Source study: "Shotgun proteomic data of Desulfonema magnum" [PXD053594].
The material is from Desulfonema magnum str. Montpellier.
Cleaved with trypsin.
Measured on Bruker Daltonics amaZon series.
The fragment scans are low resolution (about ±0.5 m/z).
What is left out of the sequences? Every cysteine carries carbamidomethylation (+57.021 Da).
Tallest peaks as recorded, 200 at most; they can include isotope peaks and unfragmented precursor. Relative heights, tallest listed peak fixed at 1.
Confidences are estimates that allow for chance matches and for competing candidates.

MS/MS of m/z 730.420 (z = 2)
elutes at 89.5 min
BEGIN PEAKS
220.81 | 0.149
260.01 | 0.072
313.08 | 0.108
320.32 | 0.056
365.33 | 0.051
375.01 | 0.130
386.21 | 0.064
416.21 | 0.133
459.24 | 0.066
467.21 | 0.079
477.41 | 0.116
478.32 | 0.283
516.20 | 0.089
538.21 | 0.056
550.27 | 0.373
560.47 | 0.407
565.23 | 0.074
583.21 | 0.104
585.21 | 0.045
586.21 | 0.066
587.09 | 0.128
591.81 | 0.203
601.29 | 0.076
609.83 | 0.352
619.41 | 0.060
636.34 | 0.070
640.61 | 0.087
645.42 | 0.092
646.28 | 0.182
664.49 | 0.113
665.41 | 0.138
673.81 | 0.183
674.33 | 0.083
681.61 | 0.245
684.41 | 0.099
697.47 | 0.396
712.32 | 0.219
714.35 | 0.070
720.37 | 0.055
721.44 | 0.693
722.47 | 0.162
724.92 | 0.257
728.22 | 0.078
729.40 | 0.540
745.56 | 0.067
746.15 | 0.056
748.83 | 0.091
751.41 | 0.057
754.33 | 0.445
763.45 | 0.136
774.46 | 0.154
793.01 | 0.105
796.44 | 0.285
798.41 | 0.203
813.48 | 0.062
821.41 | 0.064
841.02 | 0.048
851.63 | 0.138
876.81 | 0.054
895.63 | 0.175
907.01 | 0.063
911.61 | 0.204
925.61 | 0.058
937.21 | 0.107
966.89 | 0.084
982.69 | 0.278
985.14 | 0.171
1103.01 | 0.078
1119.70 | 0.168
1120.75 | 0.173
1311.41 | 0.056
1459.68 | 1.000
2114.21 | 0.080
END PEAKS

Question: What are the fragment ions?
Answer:
- y6, 550.27
- y7, 697.47
- y8, 796.44
- y9, 895.63
- y10, 982.69
- y11, 1119.70
- y11++, 560.47
- y12++, 609.83
- y13++, 645.42
- y14++, 673.81
- b5, 478.32
- b6, 565.23
- b7, 664.49
- b8, 763.45
- b7-H2O, 646.28
- b8-H2O, 745.56
- precursor-H2O++, 721.44

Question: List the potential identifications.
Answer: IGAVHSVVFGGFAAK
Estimated probability: 0.99